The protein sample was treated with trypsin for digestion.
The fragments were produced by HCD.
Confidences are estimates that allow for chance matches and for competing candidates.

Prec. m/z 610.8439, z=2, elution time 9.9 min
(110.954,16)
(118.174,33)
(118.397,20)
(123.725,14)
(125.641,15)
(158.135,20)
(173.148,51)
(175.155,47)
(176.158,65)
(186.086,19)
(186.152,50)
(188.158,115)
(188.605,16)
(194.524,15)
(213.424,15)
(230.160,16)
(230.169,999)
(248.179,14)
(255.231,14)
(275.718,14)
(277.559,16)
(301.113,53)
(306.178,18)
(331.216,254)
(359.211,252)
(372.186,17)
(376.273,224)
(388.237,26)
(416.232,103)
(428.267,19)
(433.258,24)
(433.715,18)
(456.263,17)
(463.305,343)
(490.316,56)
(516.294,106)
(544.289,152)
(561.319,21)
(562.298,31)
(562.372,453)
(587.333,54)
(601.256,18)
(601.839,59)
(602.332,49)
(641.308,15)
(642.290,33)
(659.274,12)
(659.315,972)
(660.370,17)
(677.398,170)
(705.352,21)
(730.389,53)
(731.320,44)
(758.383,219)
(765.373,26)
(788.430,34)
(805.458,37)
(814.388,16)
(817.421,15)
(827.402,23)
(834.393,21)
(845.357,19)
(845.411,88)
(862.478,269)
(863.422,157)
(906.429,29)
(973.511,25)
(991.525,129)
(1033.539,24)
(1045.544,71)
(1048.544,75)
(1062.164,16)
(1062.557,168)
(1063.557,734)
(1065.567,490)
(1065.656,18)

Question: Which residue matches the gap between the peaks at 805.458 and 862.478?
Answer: With a residue mass of 57.021, glycine (G) matches the gap of 57.020.

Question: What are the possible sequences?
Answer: [TMT6plex]-EGQDVSK[TMT6plex] (99%)

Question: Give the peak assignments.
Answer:
  230.169 intact tag
  659.315 b4
  562.372 y3
  463.305 y2
  862.478 y6
  331.216 a1
  359.211 b1
  376.273 y1
  758.383 b5
  677.398 y4
  544.289 b3
  516.294 a3
  416.232 b2
  845.411 b6
  601.839 parent-H2O++
  301.113 int GQD
  730.389 a5
  602.332 parent-NH3++
  805.458 y5
  788.430 y5-NH3
  642.290 b4-NH3
  388.237 a2
  827.402 b6-H2O
  186.086 int GQ
  660.370 y4-NH3
  817.421 a6
  641.308 b4-H2O

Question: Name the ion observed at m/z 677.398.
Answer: m/z 677.398 is assigned as y4, that is, the last 4 residues (DVSK), charge 1+.

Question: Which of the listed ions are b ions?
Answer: b1, b2, b3, b4, b5 and b6.

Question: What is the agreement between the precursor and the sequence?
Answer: The theoretical value, m/z 610.8480, yields a relative error of -6.7 ppm.